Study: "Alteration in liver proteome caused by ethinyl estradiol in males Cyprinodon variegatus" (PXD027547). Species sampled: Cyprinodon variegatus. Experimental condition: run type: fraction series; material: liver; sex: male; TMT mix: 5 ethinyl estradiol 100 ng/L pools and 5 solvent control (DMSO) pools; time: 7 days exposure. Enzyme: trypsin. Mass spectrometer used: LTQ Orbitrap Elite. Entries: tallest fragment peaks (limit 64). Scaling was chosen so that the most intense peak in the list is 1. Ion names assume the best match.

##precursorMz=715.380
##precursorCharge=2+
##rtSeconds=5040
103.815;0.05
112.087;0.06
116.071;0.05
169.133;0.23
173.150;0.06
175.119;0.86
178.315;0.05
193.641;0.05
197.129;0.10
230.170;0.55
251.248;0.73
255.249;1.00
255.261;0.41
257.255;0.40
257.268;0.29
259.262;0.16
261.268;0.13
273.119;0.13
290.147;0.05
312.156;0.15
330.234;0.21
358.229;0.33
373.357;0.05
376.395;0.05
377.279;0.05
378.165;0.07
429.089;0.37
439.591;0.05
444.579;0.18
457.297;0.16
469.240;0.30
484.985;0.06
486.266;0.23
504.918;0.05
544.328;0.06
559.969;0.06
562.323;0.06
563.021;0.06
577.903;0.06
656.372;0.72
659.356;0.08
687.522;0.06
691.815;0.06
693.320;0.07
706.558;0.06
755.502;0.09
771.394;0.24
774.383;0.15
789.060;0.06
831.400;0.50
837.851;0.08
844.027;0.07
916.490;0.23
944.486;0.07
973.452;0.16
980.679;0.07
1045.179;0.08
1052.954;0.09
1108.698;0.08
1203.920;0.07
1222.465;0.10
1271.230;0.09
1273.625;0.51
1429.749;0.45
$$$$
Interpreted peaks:
m/z 175.12: y1
m/z 290.15: y2
m/z 486.27: y4
m/z 656.37: y6
m/z 771.39: y7
m/z 973.45: y9
m/z 358.23: b1
m/z 457.30: b2
m/z 544.33: b3
m/z 659.36: b4
m/z 774.38: b5
m/z 831.40: b6
m/z 944.49: b7
m/z 273.12: y2-NH3
m/z 469.24: y4-NH3
m/z 330.23: a1
m/z 916.49: a7
m/z 1429.75: precursor
m/z 312.16: internal-PVD
m/z 112.09: imm. R-NH3
m/z 230.17: tag ion
Match: (tmt)-QVSDDGLPVDR
Confidence in the match: very strong
Mods: a TMT 6/10/11-plex tag on the N-terminus | Theoretical neutral mass: 1428.7412 Da | Cleavages seen: 9 of 10 | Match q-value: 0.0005 | Protein match: Flavin-containing monooxygenase (A0A3Q2DPN1) | Location: 180-190